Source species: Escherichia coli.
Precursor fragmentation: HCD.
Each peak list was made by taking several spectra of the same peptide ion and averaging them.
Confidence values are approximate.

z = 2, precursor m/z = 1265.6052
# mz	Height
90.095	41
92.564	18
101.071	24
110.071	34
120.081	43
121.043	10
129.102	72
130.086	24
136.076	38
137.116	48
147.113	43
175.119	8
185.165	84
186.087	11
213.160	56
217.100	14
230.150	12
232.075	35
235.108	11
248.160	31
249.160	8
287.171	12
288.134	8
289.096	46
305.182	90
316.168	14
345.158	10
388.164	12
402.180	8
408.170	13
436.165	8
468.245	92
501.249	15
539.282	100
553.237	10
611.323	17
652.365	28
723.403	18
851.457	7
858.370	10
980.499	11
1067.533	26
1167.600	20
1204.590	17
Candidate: VICQGFTGSQGTFHSEQAIAYGTK, probability 99%
Modifications: none | Bonds covered: 14 of 23 | From protein: Succinate--CoA ligase [ADP-forming] subunit alpha (sucD, P0AGE9) | Protein's organism: Escherichia coli
Peak identities: Q immonium 101.071; H immonium 110.071; F immonium 120.081; y1-H2O+ 129.102; y1-NH3+ 130.086; Y immonium 136.076; y1+ 147.113; a2+ 185.165; int QG 186.087; b2+ 213.160; int IC 217.100; y2-H2O+ 230.150; int CQ 232.075; int AY 235.108; y2+ 248.160; y2+ 13C 249.160; y3-H2O+ 287.171; int CQG 289.096; y3+ 305.182; b3+ 316.168; int ICQ 345.158; int ICQG 402.180; int CQGF 436.165; y4+ 468.245; b5+ 501.249; y5+ 539.282; y6+ 652.365; y7+ 723.403; y8+ 851.457; y9+ 980.499; y10+ 1067.533; y11+ 1204.590